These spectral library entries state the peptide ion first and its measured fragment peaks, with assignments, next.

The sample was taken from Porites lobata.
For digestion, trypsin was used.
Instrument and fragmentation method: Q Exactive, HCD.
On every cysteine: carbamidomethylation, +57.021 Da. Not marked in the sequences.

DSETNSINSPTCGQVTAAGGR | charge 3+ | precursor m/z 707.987
* 175.072 -> 8 (a2)
* 175.119 -> 9 (y1)
* 185.056 -> 9 (b2-H2O)
* 199.072 -> 7
* 201.123 -> 7 (internal SI)
* 202.082 -> 11 (internal NS)
* 203.066 -> 9 (b2)
* 210.025 -> 11
* 230.113 -> 21
* 274.187 -> 12
* 289.162 -> 20 (y3)
* 303.130 -> 6 (internal TNS)
* 314.098 -> 20 (b3-H2O)
* 316.114 -> 12
* 325.151 -> 6
* 332.108 -> 7 (b3)
* 346.118 -> 12 (internal CGQ)
* 360.199 -> 25 (y4)
* 415.146 -> 7 (b4-H2O)
* 431.236 -> 34 (y5)
* 440.177 -> 7
* 447.154 -> 8
* 486.267 -> 8
* 532.284 -> 100 (y6)
* 544.219 -> 9 (internal PTCGQ)
* 587.785 -> 48 (y12²⁺)
* 615.308 -> 7
* 616.221 -> 10 (b6-H2O)
* 631.301 -> 13 (y13²⁺)
* 631.352 -> 53 (y7)
* 634.225 -> 8 (b6)
* 730.333 -> 6
* 759.411 -> 9 (y8)
* 816.431 -> 36 (y9)
* 844.383 -> 11
* 948.391 -> 7 (b9)
* 976.463 -> 25 (y10)
* 1072.492 -> 9
* 1077.514 -> 9 (y11)
* 1174.560 -> 16 (y12)
Confidence in the match: firm, 99%

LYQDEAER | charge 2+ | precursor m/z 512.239
* 72.082 -> 9
* 84.045 -> 12 (Imm-E-H2O)
* 84.081 -> 14
* 86.097 -> 87 (Imm-L/I)
* 97.394 -> 7
* 101.071 -> 21 (Imm-Q)
* 102.055 -> 5 (Imm-E)
* 120.081 -> 21
* 127.087 -> 9
* 129.102 -> 40
* 130.086 -> 9
* 136.076 -> 100 (Imm-Y)
* 143.082 -> 8
* 147.113 -> 36
* 175.090 -> 6
* 175.119 -> 36 (y1)
* 191.085 -> 14
* 203.085 -> 8
* 210.025 -> 38
* 218.150 -> 20
* 219.080 -> 25
* 249.160 -> 84 (a2)
* 276.170 -> 10
* 277.154 -> 15 (b2)
* 288.203 -> 11
* 292.129 -> 7 (internal YQ)
* 294.181 -> 63
* 304.162 -> 6 (y2)
* 341.182 -> 26
* 365.162 -> 18 (y6-H2O²⁺)
* 366.147 -> 8
* 375.199 -> 13 (y3)
* 400.194 -> 11
* 494.207 -> 6
* 504.240 -> 14 (y4)
* 619.268 -> 32 (y5)
* 729.316 -> 9 (y6-H2O)
* 730.301 -> 15 (y6-NH3)
* 747.326 -> 54 (y6)
* 910.388 -> 12 (y7)
Confidence in the match: firm, 99%